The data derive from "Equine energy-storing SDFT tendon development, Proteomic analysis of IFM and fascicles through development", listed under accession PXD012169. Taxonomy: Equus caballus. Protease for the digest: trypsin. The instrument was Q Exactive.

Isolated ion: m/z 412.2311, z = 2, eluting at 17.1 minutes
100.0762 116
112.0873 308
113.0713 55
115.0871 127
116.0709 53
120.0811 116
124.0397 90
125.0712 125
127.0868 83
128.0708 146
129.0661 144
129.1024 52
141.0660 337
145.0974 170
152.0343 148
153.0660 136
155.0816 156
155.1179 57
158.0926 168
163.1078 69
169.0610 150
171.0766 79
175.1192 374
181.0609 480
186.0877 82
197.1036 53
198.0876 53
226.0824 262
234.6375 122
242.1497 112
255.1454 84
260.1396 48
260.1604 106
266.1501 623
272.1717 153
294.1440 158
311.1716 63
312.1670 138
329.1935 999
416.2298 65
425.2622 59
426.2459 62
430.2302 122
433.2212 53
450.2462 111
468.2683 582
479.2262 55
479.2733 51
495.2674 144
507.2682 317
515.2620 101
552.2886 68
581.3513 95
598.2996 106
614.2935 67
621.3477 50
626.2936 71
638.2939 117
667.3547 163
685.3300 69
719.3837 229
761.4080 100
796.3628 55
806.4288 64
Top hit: RPSGPGPR
Estimated probability: 70%
Other contenders: GRPPSGPR [25%]
More than one peptide fits the precursor and some of the fragments.
Precursor neutral mass: 822.448 Da
Fragment ions (top candidate): y3 329.1935, y1 175.1192, immonium R-NH3 112.0873, y1-NH3 158.0926, y7 667.3547, y2 272.1717, b5 495.2674, y3-NH3 312.1670, y2-NH3 255.1454, b6 552.2886, y4 426.2459